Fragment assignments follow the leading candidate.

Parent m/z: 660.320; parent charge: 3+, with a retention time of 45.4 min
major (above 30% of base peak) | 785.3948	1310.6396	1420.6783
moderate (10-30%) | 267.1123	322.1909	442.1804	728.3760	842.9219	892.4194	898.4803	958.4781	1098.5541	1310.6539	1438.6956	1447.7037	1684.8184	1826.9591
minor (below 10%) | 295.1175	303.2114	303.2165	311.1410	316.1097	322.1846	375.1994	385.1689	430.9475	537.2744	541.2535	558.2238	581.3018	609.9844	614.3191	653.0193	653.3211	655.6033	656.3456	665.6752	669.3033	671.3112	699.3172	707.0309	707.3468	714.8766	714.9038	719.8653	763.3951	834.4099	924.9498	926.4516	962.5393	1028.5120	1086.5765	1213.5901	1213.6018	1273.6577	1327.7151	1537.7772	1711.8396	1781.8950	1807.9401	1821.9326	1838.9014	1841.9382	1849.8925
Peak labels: 267.1123 is a2+, 303.2165 is y2+, 311.1410 is YF internal, 442.1804 is b3+, 541.2535 is b4+, 581.3018 is y4+, 669.3033 is b5+, 719.8653 is y12++, 728.3760 is y5+, 785.3948 is y6+, 834.4099 is y14-NH3++, 842.9219 is y14++, 898.4803 is y7+, 1098.5541 is y9+, 1213.5901 is y10+, 1310.6396 is y11+, 1420.6783 is y12-H2O+, 1438.6956 is y12+, 1537.7772 is y13+, 1684.8184 is y14+
Peptide call: MYFVQPDAEIGFYDKR
Posterior probability: 99%
Mods: none
Formula: C92H131N21O26S
Cleavages seen: 11 of 15
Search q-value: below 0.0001
From protein: Nitrilase family protein (D1632_01385, A0A3M7LEY3)
Location: 89-104
Species: Chryseobacterium nematophagum

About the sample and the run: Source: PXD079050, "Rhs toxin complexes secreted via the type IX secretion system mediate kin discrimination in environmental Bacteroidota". The sample was taken from Chryseobacterium nematophagum. Conditions of this sample: material: culture supernatant (secreted proteins); genotype: wild type; time: overnight culture; extract: TCA precipitation. enzyme=trypsin. Spectra from timsTOF HT.